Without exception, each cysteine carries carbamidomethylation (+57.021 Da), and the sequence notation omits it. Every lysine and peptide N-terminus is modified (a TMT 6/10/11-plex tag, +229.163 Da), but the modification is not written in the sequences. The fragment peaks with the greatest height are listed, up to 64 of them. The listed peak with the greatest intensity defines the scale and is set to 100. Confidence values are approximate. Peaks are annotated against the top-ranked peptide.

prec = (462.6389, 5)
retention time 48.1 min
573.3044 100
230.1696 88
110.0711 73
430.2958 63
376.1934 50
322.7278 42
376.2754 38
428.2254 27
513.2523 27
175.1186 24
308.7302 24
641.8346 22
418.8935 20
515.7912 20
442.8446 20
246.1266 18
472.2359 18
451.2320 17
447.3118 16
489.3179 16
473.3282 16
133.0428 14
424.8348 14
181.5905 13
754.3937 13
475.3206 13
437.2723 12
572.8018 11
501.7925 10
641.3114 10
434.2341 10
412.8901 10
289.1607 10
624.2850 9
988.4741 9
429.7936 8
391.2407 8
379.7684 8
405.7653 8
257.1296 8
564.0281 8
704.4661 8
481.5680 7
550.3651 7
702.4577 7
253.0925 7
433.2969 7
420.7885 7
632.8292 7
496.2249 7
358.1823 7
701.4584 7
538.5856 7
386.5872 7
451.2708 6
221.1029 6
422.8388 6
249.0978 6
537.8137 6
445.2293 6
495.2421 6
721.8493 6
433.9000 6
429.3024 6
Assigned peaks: y1 +R = 175.12, y2 +N = 289.16, y3 +S = 376.19, y4 +H = 513.25, y4++ = 257.13, y5 +Q = 641.31, y6 +L = 754.39, b2++ +GK = 322.73, b4++ +PC = 451.27, b5++ +E = 515.79, b6++ +D = 573.30, b7++ +H = 641.83, b7+++ = 428.23, b8++ +C = 721.85, b8+++ = 481.57, y3-H2O = 358.18, y4-H2O = 495.24, y4-NH3 = 496.22, y5-NH3 = 624.29, b7-H2O++ = 632.83, internal DH = 253.09, imm(H) = 110.07, imm(C(cam)) = 133.04, cleaved tag = 230.17
Call: GKPCEDHCILQHSNR
Confidence: 99%
Modifications: only the fixed ones
Molecular formula: C90[13C]8H159N29[15N]2O29S2
Precursor mass error: +0.5 ppm
Bonds covered: 12 of 14
Protein: Protein Abitram (ABITRAM, F1SP28)
Precursor neutral mass: 2308.158 Da
Stretches of unproven order: G1-K2, P3-C4

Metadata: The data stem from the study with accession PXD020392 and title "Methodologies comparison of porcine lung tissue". The sample material stems from Sus scrofa domesticus. The protein sample was treated with trypsin for digestion. Spectra from Orbitrap Fusion Lumos, fragmentation method HCD.